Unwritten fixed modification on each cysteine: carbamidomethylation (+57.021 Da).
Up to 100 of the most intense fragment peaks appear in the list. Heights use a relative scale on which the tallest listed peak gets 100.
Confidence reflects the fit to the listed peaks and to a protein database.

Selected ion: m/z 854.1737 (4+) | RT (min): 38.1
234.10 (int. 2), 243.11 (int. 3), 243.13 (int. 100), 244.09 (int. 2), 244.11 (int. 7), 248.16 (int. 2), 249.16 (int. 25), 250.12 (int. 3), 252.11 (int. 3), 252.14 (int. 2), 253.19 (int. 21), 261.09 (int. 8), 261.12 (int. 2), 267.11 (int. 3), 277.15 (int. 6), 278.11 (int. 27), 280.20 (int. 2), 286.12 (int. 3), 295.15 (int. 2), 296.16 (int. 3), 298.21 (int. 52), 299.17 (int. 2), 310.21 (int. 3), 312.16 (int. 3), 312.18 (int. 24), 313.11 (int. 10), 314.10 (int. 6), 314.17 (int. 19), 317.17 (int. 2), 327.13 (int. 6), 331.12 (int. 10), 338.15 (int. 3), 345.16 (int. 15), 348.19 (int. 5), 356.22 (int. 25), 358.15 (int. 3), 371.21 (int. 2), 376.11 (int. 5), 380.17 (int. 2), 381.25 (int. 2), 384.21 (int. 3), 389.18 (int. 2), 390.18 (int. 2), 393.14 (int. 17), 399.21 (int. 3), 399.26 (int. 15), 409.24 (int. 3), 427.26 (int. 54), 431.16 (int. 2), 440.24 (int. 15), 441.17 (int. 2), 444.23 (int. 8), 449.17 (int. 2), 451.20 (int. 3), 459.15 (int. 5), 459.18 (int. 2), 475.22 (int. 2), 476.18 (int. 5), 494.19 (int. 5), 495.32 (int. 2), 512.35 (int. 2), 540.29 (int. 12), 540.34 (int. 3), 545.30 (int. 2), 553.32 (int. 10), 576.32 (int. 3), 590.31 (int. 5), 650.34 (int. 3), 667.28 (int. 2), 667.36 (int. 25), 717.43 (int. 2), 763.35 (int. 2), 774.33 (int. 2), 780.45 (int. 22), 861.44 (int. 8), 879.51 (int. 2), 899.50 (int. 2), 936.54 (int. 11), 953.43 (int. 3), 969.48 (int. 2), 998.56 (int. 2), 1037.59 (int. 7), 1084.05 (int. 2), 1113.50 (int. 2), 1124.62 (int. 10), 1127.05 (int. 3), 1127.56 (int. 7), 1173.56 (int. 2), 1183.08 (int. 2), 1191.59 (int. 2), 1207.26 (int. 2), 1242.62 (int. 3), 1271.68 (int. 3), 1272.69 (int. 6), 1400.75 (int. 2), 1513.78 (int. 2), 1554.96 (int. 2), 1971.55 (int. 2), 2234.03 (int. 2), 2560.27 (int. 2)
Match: ALIEIYNDTQSDLSEAHNQFSTGVINLQHR - 0.99
Elemental formula: C147H229N43O51 | Monoisotopic mass: 3412.6648 Da | Intensity explained: 48% | Bonds covered: 17 of 29 | Protein match: Biosynthetic arginine decarboxylase (speA, A0AAW4AKP9) | Taxon: Vibrio anguillarum | Precursor neutral mass: 3412.666 Da
Ions assigned:
m/z 280.20: b(3)-H2O
m/z 295.15: y(2)-NH3
m/z 298.21: b(3)
m/z 312.18: y(2)
m/z 313.11: int. NDT-H2O
m/z 331.12: int. NDT
m/z 338.15: int. EAH
m/z 356.22: int. LIE
m/z 380.17: int. HNQ
m/z 390.18: int. NQF
m/z 393.14: int. YND
m/z 399.26: a(4)
m/z 409.24: b(4)-H2O
m/z 427.26: b(4)
m/z 440.24: y(3)
m/z 451.20: int. AHNQ
m/z 459.18: int. NDTQ
m/z 494.19: int. YNDT
m/z 512.35: a(5)
m/z 540.34: b(5)
m/z 553.32: y(4)
m/z 650.34: y(5)-NH3
m/z 667.36: y(5)
m/z 780.45: y(6)
m/z 861.44: y(15)++
m/z 879.51: y(7)
m/z 936.54: y(8)
m/z 969.48: y(17)++
m/z 1037.59: y(9)
m/z 1124.62: y(10)
m/z 1127.05: y(20)++
m/z 1127.56: y(20)++ 13C
m/z 1271.68: y(11)
m/z 1513.78: y(13)

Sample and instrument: Taxon: Vibrio anguillarum. The protease used was trypsin. How were the spectra acquired? On Q Exactive, using HCD.